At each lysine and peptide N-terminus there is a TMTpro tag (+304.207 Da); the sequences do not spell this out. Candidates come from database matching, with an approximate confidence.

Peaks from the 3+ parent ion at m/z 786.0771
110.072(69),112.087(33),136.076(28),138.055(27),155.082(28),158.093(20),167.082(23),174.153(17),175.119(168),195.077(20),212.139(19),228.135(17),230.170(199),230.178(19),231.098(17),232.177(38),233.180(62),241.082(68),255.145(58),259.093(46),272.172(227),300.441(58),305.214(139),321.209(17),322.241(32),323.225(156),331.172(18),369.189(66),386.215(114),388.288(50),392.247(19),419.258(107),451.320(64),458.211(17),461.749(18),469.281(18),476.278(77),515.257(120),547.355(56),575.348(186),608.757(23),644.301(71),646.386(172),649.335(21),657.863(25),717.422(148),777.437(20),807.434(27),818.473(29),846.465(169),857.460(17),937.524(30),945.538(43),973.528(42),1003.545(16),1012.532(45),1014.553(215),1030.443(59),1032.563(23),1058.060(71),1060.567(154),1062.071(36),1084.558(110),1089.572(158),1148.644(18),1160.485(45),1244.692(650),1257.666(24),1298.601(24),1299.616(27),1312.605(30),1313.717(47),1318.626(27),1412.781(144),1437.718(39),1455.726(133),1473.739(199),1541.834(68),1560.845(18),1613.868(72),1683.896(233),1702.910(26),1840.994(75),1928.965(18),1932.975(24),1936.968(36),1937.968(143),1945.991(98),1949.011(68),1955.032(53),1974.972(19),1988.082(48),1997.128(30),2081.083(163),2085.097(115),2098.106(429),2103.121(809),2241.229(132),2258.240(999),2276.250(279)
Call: NGVAAEVS[Phospho]PAKEENPR (almost certain, 99%)
Modifications: phosphorylation on S8
Chemical formula: C85[13C]14H165N24[15N]4O35P
Bond coverage: 13 of 15
Organism: Homo sapiens
Peaks accounted for: {"immonium R-NH3": 112.087, "y1-NH3+": 158.093, "y1+": 175.119, "int. GVA": 228.135, "y2-NH3+": 255.145, "y2+": 272.172, "tag ion": 305.214, "y3-NH3+": 369.189, "y3+": 386.215, "b1+": 419.258, "b2+": 476.278, "y4+": 515.257, "a3+": 547.355, "b3+": 575.348, "y5+": 644.301, "b4+": 646.386, "b5+": 717.422, "a6+": 818.473, "b6+": 846.465, "b7+": 945.538, "int. PAKEEN": 973.528, "b8-H3PO4+": 1014.553, "y8+": 1244.692, "y9-H3PO4+": 1313.717, "y10-H3PO4+": 1412.781, "y11-H3PO4+": 1541.834, "y13-H3PO4+": 1683.896, "y15+": 1937.968}

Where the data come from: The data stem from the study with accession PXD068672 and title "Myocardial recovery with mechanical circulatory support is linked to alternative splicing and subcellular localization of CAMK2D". The specimen is from Homo sapiens. Conditions of this sample: material: left ventricular myocardium. The proteins underwent trypsin digestion. Spectra were acquired on Q Exactive HF-X. Fragment m/z values are singly charged equivalents where a charge could be assigned, and as recorded otherwise.